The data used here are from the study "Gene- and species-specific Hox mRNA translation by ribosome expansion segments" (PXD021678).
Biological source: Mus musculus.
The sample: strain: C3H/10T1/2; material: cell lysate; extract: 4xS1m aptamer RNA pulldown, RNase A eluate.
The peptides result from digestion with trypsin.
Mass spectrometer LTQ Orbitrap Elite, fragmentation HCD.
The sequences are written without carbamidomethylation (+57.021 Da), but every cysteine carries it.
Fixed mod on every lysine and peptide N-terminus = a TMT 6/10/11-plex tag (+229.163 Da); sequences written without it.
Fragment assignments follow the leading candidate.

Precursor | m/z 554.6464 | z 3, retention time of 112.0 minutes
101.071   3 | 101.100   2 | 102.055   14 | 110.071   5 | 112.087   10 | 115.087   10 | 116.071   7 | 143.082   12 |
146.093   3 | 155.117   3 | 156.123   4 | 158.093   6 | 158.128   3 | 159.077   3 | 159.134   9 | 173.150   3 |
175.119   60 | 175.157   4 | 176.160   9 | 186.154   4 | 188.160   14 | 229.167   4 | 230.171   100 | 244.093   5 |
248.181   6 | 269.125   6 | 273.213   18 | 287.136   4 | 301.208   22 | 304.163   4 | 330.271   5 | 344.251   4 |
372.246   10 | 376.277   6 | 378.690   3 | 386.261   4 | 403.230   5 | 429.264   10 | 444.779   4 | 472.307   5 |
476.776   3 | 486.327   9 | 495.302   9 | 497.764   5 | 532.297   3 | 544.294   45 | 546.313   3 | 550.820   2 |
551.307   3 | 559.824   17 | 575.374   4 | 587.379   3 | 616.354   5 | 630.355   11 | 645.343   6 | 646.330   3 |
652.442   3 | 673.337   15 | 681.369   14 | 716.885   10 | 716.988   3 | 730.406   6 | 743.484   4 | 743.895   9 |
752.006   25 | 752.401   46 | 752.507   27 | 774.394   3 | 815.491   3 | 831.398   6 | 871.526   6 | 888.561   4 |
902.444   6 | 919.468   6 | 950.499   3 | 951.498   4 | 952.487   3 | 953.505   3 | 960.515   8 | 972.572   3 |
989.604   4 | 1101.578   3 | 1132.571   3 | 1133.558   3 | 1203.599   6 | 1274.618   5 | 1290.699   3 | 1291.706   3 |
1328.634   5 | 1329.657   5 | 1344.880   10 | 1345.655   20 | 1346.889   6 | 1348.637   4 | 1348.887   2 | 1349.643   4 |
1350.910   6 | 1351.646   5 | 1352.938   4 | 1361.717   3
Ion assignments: imm(E) at 102.06, imm(R-NH3) at 112.09, y1-NH3 at 158.09, y1 at 175.12, tag ion at 230.17, internal-AGD at 244.09, a1 at 273.21, y2-NH3 at 287.14, b1 at 301.21, y2 at 304.16, a2 at 344.25, b2 at 372.25, y3 at 403.23, b3 at 429.26, y6++ at 444.78, internal-GAK at 486.33, y7++ at 495.30, b4 at 544.29, y8-H2O++ at 550.82, y8-NH3++ at 551.31, y8++ at 559.82, b9++ at 630.36, a5 at 645.34, b5 at 673.34, y11++ at 681.37, y6-NH3 at 871.53, b8 at 902.44, y7-NH3 at 972.57, y7 at 989.60, y10 at 1290.70, y10 isotope at 1291.71, y11 at 1361.72
Shortlist:
  AAGDETGAKVER	99%
Chemical formula: C64[13C]8H122N18[15N]2O24
Calculated monoisotopic mass: 1660.9150 Da
Mass error: +1.4 ppm
Backbone bonds with an ion: 10 of 11
Measured neutral mass: 1660.917 Da
Order taken from the database: G7-A8